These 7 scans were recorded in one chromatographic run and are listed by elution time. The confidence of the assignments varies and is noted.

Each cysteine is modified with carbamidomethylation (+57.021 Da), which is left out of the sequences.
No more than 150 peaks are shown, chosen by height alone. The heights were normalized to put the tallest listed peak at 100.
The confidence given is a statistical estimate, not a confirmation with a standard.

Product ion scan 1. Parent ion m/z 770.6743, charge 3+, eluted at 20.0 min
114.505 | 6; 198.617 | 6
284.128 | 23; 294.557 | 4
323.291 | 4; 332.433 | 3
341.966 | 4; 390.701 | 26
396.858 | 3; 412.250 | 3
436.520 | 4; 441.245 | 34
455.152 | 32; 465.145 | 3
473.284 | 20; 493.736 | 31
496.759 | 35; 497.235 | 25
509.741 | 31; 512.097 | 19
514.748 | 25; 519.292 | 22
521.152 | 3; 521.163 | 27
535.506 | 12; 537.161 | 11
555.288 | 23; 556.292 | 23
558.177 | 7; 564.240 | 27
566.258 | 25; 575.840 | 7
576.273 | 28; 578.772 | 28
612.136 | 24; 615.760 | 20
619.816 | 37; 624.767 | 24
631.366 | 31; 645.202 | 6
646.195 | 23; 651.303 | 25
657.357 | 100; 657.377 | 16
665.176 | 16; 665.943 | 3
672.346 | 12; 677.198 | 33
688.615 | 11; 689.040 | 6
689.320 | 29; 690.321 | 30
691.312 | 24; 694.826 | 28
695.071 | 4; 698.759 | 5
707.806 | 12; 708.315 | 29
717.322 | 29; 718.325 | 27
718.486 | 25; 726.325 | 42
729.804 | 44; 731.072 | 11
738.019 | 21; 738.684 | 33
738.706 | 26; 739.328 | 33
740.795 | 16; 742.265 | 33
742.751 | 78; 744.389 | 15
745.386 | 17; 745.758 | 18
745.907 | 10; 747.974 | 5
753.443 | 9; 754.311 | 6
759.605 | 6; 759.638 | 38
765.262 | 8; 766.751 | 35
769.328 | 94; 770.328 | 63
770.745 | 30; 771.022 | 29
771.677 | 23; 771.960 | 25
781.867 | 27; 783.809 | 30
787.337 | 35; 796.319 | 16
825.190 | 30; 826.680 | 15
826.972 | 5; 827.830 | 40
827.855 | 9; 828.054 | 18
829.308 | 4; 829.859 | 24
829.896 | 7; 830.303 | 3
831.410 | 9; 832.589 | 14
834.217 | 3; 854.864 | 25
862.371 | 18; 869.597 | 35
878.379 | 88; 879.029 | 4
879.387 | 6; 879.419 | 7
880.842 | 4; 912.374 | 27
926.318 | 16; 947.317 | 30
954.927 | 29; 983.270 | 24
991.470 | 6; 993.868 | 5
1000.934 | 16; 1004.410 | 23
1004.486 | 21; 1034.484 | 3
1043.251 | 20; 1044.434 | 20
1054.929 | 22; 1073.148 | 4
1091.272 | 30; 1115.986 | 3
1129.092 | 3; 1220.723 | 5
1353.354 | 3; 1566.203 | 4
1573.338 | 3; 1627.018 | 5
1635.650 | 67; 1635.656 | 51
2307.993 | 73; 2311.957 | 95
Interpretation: RESIS(ph)PQPADSACSSPAPSTGK [0.85] or RES(ph)ISPQPADSACSSPAPSTGK [0.05]
Calculated mass: 2308.9995 Da; Share of listed intensity explained: 16%; Bonds covered: 4 of 21; From protein: Sentrin-specific protease 6 (SENP6, Q9GZR1)
Interpreted peaks for the leading candidate:
657.357 → y7
744.389 → y8
878.379 → b7
624.767 → b11^2+
783.809 → b14^2+
566.258 → y12-H2O^2+
708.315 → y15-NH3^2+
555.288 → b5-H3PO4
390.701 → b7-H3PO4^2+
615.760 → b11-H2O^2+
691.312 → b13-H3PO4^2+
1635.650 → b15-H2O
738.019 → precursor-H3PO4^3+
879.387 → b7 M+1

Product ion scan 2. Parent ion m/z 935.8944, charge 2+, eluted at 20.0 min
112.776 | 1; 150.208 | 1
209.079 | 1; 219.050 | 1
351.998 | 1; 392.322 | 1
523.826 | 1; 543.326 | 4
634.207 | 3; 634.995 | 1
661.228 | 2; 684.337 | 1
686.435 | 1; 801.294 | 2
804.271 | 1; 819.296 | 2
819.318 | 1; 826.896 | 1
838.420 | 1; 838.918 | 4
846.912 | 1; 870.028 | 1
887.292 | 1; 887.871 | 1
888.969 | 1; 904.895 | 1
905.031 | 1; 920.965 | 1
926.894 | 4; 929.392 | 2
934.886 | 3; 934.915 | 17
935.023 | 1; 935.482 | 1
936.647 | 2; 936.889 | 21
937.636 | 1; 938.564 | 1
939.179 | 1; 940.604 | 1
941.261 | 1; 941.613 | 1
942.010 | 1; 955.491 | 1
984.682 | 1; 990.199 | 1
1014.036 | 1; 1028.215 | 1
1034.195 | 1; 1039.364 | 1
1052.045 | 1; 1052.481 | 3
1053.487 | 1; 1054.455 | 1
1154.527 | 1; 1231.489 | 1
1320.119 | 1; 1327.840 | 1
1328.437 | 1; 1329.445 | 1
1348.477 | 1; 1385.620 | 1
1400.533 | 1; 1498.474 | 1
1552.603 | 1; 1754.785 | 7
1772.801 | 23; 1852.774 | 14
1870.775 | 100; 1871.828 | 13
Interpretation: RY(ph)SSSGTPSSAS(ph)PALSR [0.15] or RYS(ph)SSGTPSSAS(ph)PALSR [0.10] or RYSSS(ph)GTPSSAS(ph)PALSR [0.05] or RYSS(ph)SGTPSSAS(ph)PALSR [0.05] or none of these [0.65]
Interpreted peaks for the leading candidate:
543.326 → y5
1052.481 → y10
661.228 → b5
819.296 → b7
1328.437 → b12
801.294 → b7-H2O
926.894 → precursor-H2O^2+
1870.775 → precursor
1053.487 → y10 M+1
1329.445 → b12 M+1

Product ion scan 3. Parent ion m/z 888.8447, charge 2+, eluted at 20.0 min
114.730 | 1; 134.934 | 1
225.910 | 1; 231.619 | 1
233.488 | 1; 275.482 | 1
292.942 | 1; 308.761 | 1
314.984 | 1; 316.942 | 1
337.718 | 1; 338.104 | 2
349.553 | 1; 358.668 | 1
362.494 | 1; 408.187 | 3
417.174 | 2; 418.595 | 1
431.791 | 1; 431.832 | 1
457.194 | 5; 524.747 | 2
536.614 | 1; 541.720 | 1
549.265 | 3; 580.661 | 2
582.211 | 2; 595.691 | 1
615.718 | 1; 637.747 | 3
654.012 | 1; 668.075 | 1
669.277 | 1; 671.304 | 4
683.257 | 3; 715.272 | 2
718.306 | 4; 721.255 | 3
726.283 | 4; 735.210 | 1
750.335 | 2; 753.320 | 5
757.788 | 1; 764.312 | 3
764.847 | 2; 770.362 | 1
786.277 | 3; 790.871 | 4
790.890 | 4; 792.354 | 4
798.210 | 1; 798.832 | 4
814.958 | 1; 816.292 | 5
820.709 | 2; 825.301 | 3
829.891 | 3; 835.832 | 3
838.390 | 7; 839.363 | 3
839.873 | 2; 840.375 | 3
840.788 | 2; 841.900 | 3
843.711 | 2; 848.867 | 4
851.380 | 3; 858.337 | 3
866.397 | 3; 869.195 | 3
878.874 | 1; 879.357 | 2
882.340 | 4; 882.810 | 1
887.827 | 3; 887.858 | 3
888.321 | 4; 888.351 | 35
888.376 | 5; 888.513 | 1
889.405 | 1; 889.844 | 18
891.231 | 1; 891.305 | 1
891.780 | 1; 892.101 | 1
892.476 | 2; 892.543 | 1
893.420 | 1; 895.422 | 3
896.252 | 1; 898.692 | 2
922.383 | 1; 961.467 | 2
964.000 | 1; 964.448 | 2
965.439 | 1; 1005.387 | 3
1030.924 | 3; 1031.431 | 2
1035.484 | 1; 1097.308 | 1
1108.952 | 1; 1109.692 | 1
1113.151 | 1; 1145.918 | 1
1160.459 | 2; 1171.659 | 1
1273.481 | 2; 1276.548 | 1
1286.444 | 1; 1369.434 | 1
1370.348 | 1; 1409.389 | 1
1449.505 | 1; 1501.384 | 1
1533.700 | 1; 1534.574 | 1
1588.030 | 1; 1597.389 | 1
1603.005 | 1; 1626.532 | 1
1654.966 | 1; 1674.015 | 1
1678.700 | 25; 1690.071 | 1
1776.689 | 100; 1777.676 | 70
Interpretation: LSLHEEEGS(ph)SGS(ph)EQK [0.45] or LSLHEEEGS(ph)S(ph)GSEQK [0.35] or LSLHEEEGSS(ph)GS(ph)EQK [0.05]
From protein: Ankyrin-3 (ANK3, Q12955)
Interpreted peaks for the leading candidate:
715.272 → y6
838.390 → b7
895.422 → b8
683.257 → y12-H3PO4^2+
964.448 → b9-H3PO4

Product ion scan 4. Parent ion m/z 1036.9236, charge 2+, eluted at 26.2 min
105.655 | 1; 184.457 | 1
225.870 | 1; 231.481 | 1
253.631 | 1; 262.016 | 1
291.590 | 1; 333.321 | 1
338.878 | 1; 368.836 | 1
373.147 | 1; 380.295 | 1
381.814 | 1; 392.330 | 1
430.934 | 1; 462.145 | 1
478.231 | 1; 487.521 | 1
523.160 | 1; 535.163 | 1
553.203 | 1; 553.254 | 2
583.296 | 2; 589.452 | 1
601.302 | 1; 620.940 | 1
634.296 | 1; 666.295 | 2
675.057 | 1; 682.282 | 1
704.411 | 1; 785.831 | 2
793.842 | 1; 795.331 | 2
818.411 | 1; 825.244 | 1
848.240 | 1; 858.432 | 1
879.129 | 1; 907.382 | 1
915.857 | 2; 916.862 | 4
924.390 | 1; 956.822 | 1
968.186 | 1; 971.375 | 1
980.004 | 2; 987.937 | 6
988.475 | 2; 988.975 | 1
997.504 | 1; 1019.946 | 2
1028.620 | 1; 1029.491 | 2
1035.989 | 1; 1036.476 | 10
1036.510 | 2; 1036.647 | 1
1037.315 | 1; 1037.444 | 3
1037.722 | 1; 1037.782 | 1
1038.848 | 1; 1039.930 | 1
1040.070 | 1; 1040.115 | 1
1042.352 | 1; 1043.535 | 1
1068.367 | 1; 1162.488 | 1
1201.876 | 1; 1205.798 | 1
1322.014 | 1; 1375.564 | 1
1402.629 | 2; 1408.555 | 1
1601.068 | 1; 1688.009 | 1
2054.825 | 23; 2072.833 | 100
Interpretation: ELFQT(ph)PDHTEESTTDDK [0.50] or ELFQTPDHT(ph)EESTTDDK [0.40]
From protein: Proliferation marker protein Ki-67 (MKI67, P46013)
Interpreted peaks for the leading candidate:
666.295 → y6
795.331 → y7
924.390 → y8
1162.488 → y10
915.857 → y15^2+
601.302 → b5-H3PO4
987.937 → precursor-H3PO4^2+
2072.833 → precursor

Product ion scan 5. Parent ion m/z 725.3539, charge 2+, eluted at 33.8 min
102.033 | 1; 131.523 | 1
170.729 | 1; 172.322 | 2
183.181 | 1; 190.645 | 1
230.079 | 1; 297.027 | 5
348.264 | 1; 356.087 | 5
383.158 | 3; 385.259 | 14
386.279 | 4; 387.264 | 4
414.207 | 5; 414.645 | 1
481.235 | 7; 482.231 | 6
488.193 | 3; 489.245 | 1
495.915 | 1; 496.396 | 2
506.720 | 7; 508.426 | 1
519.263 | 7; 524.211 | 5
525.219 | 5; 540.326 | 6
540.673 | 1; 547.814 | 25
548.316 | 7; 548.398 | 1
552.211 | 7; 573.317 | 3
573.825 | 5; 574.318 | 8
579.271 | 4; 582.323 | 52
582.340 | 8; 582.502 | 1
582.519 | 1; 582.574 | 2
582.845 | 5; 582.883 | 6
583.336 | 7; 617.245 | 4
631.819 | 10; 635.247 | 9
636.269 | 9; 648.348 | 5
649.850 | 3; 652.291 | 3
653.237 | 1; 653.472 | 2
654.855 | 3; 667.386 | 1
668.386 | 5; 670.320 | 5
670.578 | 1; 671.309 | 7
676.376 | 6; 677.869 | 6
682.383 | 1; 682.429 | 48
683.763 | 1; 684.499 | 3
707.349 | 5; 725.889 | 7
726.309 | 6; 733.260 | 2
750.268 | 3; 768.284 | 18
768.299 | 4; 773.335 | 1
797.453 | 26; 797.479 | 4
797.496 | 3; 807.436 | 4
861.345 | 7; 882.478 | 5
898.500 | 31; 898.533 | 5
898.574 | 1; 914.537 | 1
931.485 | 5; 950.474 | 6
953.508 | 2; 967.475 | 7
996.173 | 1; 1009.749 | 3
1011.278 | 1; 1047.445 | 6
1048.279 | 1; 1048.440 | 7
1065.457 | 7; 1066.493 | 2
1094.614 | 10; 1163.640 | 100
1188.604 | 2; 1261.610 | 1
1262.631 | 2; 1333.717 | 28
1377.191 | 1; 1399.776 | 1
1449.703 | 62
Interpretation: STS(ph)PVTDPSIPIR [0.90]
Calculated mass: 1448.6912 Da; Share of listed intensity explained: 61%; Bonds covered: 6 of 12; From protein: ETS-related transcription factor Elf-4 (ELF4, Q99607)
Interpreted peaks:
385.259 → y3
682.429 → y6
797.453 → y7
898.500 → y8
1094.614 → y10
547.814 → y10^2+
1261.610 → y11
356.087 → b3
552.211 → b5
768.284 → b7
1065.457 → b10
1163.640 → y11-H3PO4
582.323 → y11-H3PO4^2+
635.247 → b6-H2O
670.320 → b7-H3PO4
750.268 → b7-H2O
967.475 → b10-H3PO4
1047.445 → b10-H2O
524.211 → a5
676.376 → precursor-H3PO4^2+
1449.703 → precursor
548.316 → y10^2+ M+1
1048.440 → b10-H2O M+1

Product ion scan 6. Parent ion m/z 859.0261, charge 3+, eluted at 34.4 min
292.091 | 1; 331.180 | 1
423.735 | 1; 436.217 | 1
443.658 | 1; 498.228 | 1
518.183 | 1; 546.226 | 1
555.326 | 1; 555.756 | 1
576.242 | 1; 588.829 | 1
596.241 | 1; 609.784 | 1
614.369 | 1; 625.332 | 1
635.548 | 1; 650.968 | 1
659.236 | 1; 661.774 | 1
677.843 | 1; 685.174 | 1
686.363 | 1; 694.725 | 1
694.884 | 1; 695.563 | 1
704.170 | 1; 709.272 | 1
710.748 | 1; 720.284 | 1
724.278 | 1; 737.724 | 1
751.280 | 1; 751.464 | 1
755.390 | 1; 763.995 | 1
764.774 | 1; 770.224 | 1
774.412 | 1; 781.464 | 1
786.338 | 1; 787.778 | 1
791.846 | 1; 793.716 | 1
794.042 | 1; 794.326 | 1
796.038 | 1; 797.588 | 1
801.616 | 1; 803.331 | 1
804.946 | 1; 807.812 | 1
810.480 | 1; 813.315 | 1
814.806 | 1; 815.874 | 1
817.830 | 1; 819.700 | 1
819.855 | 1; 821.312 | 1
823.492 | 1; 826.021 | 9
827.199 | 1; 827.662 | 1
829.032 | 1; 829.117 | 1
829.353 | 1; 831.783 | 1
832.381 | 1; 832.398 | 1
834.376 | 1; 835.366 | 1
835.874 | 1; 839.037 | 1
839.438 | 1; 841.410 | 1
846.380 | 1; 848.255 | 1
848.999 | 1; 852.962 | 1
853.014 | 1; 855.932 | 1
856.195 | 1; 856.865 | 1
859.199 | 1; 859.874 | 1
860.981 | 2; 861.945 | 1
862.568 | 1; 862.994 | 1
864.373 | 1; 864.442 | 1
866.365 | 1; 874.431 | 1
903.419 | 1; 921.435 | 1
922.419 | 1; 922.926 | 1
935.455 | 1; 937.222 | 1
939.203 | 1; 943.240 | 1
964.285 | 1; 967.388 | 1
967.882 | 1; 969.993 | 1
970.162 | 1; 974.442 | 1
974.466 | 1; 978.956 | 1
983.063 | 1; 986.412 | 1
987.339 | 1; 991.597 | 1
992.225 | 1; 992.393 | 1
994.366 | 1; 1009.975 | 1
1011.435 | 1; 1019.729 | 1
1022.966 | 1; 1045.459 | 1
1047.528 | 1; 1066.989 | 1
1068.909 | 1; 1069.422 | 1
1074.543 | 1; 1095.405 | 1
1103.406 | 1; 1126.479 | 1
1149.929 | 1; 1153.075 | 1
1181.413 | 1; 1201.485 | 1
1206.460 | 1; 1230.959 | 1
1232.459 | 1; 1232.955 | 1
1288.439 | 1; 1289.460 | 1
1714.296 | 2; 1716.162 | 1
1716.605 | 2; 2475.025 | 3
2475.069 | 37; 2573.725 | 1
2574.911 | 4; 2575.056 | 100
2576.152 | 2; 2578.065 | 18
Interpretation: S(ph)RS(ph)IEDDEEGHLICQSGDVLR [0.45] or S(ph)RSIEDDEEGHLICQS(ph)GDVLR [0.10] or none of these [0.45]
Interpreted peaks for the leading candidate:
774.412 → y7
1047.528 → y9
677.843 → y12^2+
1126.479 → y19^2+
848.255 → b6
764.774 → b12^2+
821.312 → b13^2+
994.366 → b8-H3PO4
659.236 → b11-H3PO4^2+
853.014 → precursor-H2O^3+
2575.056 → precursor

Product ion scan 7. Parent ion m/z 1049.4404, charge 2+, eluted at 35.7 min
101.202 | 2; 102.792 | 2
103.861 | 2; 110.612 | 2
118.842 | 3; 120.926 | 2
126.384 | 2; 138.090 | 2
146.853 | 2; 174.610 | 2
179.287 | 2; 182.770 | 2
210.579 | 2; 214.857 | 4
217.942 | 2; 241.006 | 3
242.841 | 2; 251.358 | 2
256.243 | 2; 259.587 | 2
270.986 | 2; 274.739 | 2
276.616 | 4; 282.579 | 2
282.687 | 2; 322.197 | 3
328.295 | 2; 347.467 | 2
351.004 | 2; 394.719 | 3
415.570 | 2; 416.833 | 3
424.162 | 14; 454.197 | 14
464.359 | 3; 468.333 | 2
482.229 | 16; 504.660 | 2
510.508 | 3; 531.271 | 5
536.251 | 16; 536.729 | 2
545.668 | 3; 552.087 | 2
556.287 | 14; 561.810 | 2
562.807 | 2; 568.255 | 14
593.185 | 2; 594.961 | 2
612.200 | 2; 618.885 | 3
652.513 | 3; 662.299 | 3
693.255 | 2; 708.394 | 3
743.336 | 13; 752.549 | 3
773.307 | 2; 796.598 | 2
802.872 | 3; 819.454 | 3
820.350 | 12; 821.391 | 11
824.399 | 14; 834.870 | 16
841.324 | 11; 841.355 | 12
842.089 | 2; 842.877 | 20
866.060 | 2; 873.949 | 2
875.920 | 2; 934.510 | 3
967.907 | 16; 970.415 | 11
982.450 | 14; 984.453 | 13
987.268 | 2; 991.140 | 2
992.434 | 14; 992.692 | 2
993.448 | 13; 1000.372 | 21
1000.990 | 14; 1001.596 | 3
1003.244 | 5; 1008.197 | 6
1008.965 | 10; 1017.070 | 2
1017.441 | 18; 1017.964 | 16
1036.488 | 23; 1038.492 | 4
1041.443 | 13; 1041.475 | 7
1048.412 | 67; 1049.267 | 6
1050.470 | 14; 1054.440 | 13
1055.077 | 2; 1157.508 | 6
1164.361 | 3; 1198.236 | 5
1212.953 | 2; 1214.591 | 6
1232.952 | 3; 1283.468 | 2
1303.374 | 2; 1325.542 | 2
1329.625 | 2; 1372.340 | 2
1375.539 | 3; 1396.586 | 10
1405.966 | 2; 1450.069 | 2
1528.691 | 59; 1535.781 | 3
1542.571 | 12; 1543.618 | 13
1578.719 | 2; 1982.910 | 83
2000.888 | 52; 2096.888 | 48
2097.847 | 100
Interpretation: DLSSS(ph)PPGPYGQEM(ox)YAFR [0.40] or DLSS(ph)SPPGPYGQEM(ox)YAFR [0.15] or none of these [0.45]
Interpreted peaks for the leading candidate:
556.287 → y4
1017.441 → y8
1528.691 → y13
1542.571 → b14
842.877 → y15-H3PO4^2+

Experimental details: Organism of origin: Homo sapiens. Experimental condition: strain: HEK293T; material: cell lysate; extract: TiO2 phosphopeptide enrichment; genotype: GFP only (control). The enzyme used for digestion was trypsin.